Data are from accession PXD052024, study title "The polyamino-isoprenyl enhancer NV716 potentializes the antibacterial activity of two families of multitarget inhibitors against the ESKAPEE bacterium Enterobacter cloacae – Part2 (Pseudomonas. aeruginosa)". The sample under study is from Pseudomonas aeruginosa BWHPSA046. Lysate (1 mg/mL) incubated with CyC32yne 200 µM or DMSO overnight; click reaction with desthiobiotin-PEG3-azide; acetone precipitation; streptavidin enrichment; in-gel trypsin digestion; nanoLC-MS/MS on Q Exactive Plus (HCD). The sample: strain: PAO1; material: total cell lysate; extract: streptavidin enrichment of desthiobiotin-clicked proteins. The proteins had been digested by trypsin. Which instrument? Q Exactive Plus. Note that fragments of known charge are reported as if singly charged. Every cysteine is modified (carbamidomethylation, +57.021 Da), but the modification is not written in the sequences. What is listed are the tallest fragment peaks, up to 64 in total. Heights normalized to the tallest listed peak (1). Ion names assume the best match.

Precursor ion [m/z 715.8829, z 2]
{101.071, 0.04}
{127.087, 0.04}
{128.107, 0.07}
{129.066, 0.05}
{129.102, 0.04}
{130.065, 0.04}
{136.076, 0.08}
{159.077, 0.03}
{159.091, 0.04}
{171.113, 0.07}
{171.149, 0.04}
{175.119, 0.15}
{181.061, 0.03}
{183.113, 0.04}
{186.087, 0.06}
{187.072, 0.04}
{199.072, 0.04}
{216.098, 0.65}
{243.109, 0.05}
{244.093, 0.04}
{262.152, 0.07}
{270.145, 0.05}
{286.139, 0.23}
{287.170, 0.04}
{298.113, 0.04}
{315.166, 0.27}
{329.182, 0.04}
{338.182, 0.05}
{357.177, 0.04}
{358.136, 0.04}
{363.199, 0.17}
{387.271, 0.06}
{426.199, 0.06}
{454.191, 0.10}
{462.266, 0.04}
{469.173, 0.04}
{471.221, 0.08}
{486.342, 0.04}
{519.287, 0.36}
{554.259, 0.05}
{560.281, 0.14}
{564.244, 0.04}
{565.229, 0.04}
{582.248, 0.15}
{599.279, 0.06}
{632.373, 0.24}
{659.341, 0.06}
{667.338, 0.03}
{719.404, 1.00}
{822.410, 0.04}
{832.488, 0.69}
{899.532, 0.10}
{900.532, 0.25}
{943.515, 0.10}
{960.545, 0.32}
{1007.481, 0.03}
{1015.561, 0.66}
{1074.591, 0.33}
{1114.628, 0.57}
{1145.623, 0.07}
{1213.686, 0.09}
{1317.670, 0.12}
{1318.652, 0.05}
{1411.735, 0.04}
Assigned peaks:
101.07: imm. Q
159.08: internal-DA-CO
171.11: b2+
175.12: y1+
186.09: internal-AN
187.07: internal-DA
243.11: internal-NQ
244.09: internal-GDA
262.15: y2+
286.14: b3+
329.18: a4+
357.18: b4+
358.14: internal-GDAN
363.20: y3+
454.19: b5-NH3+
462.27: y4+
471.22: b5+
519.29: y5+
582.25: b6-NH3+
599.28: b6+
632.37: y6+
659.34: y13++
719.40: y7+
832.49: y8+
943.52: y9-NH3+
960.55: y9+
1074.59: y10+
1145.62: y11+
1317.67: y13+
Proposed peptide: IGDANQLSLGVTSR
Match probability: 99%
Next best: none found
PTMs: none
Formula: C59H103N19O22
Cleavages seen: 13 of 13
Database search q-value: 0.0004
Protein: LPS-assembly protein LptD (lptD, Q9I5U2)
Organism: Pseudomonas aeruginosa
Order taken from the database: none